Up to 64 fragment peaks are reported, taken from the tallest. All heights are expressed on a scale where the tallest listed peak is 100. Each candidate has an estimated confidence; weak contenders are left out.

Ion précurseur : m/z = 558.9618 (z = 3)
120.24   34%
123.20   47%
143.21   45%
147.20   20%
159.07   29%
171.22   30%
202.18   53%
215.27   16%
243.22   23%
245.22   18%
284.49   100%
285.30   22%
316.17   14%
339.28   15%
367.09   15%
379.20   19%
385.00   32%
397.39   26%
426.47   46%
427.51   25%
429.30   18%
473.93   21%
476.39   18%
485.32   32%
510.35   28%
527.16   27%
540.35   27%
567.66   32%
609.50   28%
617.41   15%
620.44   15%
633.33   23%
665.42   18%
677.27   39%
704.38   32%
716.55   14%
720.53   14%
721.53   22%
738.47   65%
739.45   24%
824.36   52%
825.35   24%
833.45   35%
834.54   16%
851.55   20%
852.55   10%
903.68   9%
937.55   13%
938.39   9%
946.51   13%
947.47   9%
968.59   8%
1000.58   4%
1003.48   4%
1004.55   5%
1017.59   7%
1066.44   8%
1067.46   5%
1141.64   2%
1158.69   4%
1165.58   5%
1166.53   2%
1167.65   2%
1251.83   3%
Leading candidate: KDC(cam)LC(cam)FIEVILHK (prob. 99%)
Mods: carbamidomethylation on C3 and carbamidomethylation on C5; Elemental formula: C75H123N19O20S2; Calculated mass: 1673.8633 Da; Precursor mass error: +0.1 ppm; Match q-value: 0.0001; Residues whose order the peaks leave open: K1-D2, C3-L4, L11-H12
Peak assignments: 284.49 [y7^3+]; 738.47 [y6]; 824.36 [b6]; 426.47 [y7^2+]; 677.27 [b5]; 120.24 [imm. F]; 510.35 [y4]; 609.50 [y5]; 397.39 [y3]; 739.45 [y6 iso1]; 825.35 [b6 iso1]; 147.20 [y1]; 851.55 [y7]; 379.20 [y3-H2O]; 339.28 [b5^2+]; 716.55 [y11^2+]; 937.55 [b7]; 852.55 [y7 iso1]; 938.39 [b7 iso1]; 1066.44 [b8]; 1165.58 [b9]; 1067.46 [b8 iso1]; 1158.69 [y9]; 1166.53 [b9 iso1]; 1141.64 [y9-NH3]

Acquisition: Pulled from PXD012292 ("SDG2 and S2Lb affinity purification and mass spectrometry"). This sample is of Arabidopsis thaliana origin. Cleaved with trypsin. Acquired on Orbitrap Fusion. Fragment tolerance: 0.5 m/z.